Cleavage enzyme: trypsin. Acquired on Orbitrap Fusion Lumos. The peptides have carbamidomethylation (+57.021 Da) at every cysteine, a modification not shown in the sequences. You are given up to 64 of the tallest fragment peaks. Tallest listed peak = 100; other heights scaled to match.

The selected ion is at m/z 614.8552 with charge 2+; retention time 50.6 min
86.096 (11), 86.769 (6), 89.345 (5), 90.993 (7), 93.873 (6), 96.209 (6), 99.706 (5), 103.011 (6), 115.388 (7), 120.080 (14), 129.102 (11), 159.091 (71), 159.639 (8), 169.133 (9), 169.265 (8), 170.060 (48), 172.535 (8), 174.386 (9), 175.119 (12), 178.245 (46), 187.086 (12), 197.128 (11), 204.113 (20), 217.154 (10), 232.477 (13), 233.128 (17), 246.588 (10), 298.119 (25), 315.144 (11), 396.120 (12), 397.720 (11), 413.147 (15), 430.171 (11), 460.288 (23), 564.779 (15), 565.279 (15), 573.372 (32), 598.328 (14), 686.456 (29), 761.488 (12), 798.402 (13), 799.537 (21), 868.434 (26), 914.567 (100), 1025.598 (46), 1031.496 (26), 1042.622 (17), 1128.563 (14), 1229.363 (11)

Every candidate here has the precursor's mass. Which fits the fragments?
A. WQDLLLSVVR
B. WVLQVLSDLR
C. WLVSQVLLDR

Answer: A

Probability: 99%
Marked peaks: 86.096 = immonium L/I | 159.091 = immonium W | 175.119 = y1+ | 298.119 = b2-NH3+ | 315.144 = b2+ | 413.147 = b3-NH3+ | 430.171 = b3+ | 460.288 = y4+ | 573.372 = y5+ | 686.456 = y6+ | 799.537 = y7+ | 914.567 = y8+ | 1025.598 = y9-NH3+ | 1042.622 = y9+